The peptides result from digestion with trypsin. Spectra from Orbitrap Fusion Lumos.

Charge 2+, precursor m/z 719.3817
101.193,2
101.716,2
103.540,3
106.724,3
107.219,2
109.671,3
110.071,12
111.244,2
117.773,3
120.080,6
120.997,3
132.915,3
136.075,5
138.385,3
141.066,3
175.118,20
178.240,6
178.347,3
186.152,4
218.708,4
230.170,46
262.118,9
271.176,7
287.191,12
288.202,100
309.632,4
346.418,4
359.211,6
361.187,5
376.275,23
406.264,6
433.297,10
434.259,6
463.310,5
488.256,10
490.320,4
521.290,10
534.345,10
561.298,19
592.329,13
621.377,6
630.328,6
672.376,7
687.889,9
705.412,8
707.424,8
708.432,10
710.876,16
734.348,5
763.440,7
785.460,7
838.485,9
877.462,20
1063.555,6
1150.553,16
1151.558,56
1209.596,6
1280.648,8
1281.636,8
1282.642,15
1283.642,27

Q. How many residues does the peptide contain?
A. 12 residues.

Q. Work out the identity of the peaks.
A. 120.080 imm F | 175.118 y1 | 230.170 cleaved tag | 271.176 y2-17 | 287.191 b1 | 288.202 y2 | 406.264 a2 | 434.259 b2 | 521.290 b3 | 561.298 y5 | 592.329 b4 | 705.412 b5 | 877.462 b7 | 1150.553 b10 | 1151.558 y11

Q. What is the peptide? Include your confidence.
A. (+229.16)-GFSALGDASDIR
Estimated probability: 99%

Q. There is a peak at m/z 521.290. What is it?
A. The peak at m/z 521.290 belongs to b3, i.e. the first 3 residues (GFS), charge 1+.

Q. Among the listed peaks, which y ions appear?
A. y1, y2, y5 and y11.